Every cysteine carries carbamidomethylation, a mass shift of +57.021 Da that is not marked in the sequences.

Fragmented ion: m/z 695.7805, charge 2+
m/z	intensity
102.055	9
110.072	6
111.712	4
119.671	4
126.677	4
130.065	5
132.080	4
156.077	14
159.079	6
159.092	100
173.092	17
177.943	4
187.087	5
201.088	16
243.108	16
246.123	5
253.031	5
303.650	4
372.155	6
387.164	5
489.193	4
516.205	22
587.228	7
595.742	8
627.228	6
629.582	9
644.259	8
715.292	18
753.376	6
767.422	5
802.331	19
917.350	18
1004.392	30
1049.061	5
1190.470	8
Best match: AEWSDSAQGSESH, almost certain, 99%
Modified residues: none; Calculated mass: 1389.5433 Da; Mass error: +2.3 ppm; Intensity explained: 81%; Protein: HLA class I histocompatibility antigen, alpha chain E (HLA-E, P13747); Organism: Homo sapiens; Precursor neutral mass: 1389.546 Da
Peak identities: 102.055 immonium E; 110.072 immonium H; 156.077 y1; 159.092 immonium W; 173.092 a2; 201.088 b2; 243.108 y2; 372.155 y3; 387.164 b3; 516.205 y5; 587.228 y11-NH3²⁺; 595.742 y11²⁺; 627.228 y6-NH3; 644.259 y6; 715.292 y7; 802.331 y8; 917.350 y9; 1004.392 y10; 1190.470 y11

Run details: Material from Homo sapiens was analysed. Fragmentation mode: HCD.